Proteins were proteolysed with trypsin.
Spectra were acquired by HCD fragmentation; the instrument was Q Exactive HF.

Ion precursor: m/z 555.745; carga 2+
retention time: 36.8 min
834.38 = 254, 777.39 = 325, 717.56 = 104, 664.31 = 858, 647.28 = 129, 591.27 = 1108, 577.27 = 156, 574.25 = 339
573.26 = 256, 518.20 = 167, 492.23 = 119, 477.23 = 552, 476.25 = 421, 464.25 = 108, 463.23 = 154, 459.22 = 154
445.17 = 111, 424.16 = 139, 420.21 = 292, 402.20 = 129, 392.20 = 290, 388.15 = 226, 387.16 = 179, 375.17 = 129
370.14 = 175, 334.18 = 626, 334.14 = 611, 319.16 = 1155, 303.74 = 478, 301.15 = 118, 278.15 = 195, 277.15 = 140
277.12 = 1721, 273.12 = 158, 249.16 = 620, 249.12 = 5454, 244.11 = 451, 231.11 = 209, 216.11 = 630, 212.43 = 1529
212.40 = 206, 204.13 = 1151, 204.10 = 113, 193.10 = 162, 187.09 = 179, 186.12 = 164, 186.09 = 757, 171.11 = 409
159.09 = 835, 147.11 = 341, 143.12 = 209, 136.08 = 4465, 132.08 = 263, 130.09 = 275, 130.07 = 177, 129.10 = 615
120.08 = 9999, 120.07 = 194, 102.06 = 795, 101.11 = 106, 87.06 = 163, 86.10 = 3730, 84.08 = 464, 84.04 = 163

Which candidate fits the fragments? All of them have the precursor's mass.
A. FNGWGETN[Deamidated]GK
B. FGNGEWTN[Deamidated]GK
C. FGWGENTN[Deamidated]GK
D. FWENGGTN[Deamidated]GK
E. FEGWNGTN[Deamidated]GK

E, namely FEGWNGTN[Deamidated]GK.

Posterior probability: 0.98
Peak annotations: 84.04 is Imm-E-18; 84.08 is Imm-K-17; 87.06 is Imm-N; 101.11 is Imm-K; 102.06 is Imm-E; 120.08 is Imm-F; 129.10 is y1-18; 130.09 is y1-17; 147.11 is y1; 159.09 is Imm-W; 186.12 is y2-18; 204.13 is y2; 216.11 is int. GW-28; 244.11 is int. GW; 249.12 is a2; 273.12 is int. NGT; 277.12 is b2; 301.15 is y3-18; 319.16 is y3; 334.14 is b3; 388.15 is int. NGTN[Deamidated]; 402.20 is y4-18; 420.21 is y4; 459.22 is y5-18; 477.23 is y5; 573.26 is y6-18; 574.25 is y6-17; 591.27 is y6; 834.38 is y8